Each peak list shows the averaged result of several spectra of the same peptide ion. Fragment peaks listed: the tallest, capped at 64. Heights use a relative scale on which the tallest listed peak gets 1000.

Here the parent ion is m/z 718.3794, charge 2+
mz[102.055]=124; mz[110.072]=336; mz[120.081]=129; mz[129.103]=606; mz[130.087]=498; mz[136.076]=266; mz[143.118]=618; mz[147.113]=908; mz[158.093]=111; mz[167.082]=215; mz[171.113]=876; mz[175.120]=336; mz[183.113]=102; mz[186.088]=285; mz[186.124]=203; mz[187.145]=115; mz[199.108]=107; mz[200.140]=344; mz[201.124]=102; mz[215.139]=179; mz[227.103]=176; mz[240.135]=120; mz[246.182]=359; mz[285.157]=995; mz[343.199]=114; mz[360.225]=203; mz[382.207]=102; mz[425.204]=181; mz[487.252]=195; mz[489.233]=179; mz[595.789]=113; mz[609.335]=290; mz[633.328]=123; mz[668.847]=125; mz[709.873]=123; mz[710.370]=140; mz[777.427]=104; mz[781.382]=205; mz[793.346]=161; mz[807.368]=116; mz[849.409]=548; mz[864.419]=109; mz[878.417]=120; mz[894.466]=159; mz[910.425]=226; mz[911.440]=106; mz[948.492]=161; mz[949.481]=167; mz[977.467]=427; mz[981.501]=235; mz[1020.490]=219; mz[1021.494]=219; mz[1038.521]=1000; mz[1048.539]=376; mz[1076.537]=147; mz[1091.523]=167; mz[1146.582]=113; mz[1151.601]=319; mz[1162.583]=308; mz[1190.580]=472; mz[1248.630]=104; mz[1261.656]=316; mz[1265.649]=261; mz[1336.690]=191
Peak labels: 129.103 [y1-H2O], 130.087 [y1-NH3], 143.118 [a2], 147.113 [y1], 158.093 [internal-AN-CO], 171.113 [b2], 183.113 [internal-SL-H2O], 186.088 [internal-AN], 201.124 [internal-SL], 246.182 [y2], 285.157 [b3], 343.199 [y3-NH3], 360.225 [y3], 633.328 [y12++], 668.847 [y13++], 709.873 [precursor-NH3++], 710.370 [precursor-NH3++ isotope], 781.382 [y7], 849.409 [b9], 894.466 [y8], 949.481 [a10], 977.467 [b10], 981.501 [y9], 1021.494 [y10-NH3], 1038.521 [y10], 1048.539 [a11], 1076.537 [b11], 1151.601 [y11], 1162.583 [a12], 1190.580 [b12], 1248.630 [y12-NH3], 1265.649 [y12], 1336.690 [y13]
What it could be:
* VANLGSLGDQVNVK, carrying a sodium ion in place of a proton (+21.982 Da) at an undetermined site (prob. 99%)
Taxon: Escherichia coli

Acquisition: This sample is of Escherichia coli origin. Fragmentation method: HCD.